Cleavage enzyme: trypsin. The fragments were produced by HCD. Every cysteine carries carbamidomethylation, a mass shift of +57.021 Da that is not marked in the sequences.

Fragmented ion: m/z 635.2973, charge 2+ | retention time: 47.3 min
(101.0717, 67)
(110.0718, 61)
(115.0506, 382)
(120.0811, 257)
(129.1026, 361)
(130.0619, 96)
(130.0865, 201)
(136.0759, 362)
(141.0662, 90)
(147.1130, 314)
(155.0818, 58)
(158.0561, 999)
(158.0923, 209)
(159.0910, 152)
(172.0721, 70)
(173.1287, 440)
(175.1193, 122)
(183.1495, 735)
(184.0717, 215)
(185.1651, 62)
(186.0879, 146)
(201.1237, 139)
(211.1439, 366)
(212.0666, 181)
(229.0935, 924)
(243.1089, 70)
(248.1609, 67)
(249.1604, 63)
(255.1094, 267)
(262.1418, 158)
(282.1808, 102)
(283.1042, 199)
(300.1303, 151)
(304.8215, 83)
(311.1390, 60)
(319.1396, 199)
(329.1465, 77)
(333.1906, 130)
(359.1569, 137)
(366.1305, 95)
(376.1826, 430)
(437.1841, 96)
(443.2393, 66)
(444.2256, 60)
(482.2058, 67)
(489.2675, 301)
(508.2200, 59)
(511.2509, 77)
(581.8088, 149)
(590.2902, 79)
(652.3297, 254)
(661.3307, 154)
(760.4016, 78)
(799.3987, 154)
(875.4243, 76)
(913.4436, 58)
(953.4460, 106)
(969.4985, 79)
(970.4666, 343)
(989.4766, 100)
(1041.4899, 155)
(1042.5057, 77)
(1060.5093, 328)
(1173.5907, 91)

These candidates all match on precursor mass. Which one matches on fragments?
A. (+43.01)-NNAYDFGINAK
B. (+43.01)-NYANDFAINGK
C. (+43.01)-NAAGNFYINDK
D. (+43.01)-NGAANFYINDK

Choose C, (+43.01)-NAAGNFYINDK. Ion types: b and y; matched: 2 for A, 2 for B, 11 for C and 8 for D.

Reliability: confident, 99%
What each peak is:
- 120.08: imm(F)
- 129.10: y1-H2O
- 130.06: a1
- 130.09: y1-NH3
- 136.08: imm(Y)
- 147.11: y1
- 158.06: b1
- 172.07: internal GN
- 212.07: b2-NH3
- 229.09: b2
- 243.11: internal AGN
- 262.14: y2
- 283.10: b3-NH3
- 300.13: b3
- 311.14: internal FY
- 319.14: internal GNF
- 359.16: y3-NH3
- 376.18: y3
- 482.21: internal GNFY
- 489.27: y4
- 652.33: y5
- 799.40: y6
- 913.44: y7
- 953.45: y8-NH3
- 970.47: y8